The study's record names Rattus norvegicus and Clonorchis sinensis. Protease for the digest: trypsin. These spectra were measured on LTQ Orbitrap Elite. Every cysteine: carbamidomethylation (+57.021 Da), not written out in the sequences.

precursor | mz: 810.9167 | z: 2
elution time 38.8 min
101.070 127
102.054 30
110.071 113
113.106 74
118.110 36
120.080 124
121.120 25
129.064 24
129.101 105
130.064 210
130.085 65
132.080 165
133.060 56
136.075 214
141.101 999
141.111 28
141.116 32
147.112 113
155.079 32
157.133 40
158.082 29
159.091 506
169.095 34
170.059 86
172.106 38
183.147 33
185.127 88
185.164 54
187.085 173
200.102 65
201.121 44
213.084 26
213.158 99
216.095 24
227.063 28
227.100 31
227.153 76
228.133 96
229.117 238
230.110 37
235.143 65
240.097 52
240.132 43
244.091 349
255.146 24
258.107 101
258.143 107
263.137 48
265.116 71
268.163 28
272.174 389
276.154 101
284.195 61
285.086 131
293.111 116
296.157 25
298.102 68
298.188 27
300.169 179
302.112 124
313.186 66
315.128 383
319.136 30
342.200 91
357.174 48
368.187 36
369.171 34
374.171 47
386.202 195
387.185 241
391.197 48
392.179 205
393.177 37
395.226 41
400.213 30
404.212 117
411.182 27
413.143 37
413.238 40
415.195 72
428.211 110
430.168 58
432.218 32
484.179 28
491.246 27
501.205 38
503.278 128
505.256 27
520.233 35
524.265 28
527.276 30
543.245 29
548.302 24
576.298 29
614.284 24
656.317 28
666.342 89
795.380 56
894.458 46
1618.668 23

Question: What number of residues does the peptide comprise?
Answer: Its length is 13 residues.

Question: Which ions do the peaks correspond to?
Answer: 147.112 is y1+; 276.154 is y2+; 404.212 is y3+; 503.278 is y4+; 666.342 is y5+; 795.380 is y6+; 894.458 is y7+; 300.169 is b2+; 415.195 is b3+; 614.284 is b5+; 129.101 is y1-H2O+; 130.085 is y1-NH3+; 258.143 is y2-H2O+; 386.202 is y3-H2O+; 387.185 is y3-NH3+; 272.174 is a2+; 284.195 is internal AIV; 313.186 is internal QAI; 315.128 is internal DQA; 342.200 is internal IVE; 357.174 is internal VQE; 374.171 is internal VEY-H2O; 391.197 is internal YVQ; 392.179 is internal VEY; 413.238 is internal AIVE; 428.211 is internal DQAI; 430.168 is internal WDQ; 491.246 is internal VEYV; 501.205 is internal WDQA; 101.070 is Q immonium; 102.054 is E immonium; 136.075 is Y immonium; 159.091 is W immonium

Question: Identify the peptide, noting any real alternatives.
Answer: LWDQAIVEYVQEK - very strong, 99%

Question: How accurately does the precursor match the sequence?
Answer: Taking 810.9170 as the calculated m/z, the error equals -0.4 ppm.

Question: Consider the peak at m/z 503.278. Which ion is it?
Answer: The signal at m/z 503.278 is annotated y4+: the last 4 residues (VQEK), charge 1+.